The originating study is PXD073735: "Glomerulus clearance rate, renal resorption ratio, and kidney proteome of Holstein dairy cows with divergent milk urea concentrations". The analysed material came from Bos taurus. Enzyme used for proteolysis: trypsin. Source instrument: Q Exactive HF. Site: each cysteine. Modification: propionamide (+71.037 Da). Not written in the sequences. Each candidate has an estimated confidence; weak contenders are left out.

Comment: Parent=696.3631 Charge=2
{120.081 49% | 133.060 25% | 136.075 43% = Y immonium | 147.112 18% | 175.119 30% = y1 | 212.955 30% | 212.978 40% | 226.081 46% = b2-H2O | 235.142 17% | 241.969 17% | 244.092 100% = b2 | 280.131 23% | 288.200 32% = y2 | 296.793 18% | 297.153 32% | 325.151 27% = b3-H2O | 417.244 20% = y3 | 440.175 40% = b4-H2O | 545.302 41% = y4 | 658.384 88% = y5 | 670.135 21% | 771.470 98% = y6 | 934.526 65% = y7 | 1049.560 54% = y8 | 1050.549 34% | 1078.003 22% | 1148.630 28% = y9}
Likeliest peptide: ENVDYLIQELR, almost certain, 99%
Theoretical neutral mass: 1390.7092 Da
Precursor mass error: +1.7 ppm
Share of listed intensity explained: 67%
Bond coverage: 9 of 10
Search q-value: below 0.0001
Source protein: Vacuolar protein sorting-associated protein 45 (VPS45, A4FUX9)
Protein positions: 77-87
Protein's organism: Bos taurus
Stretches of unproven order: E1-N2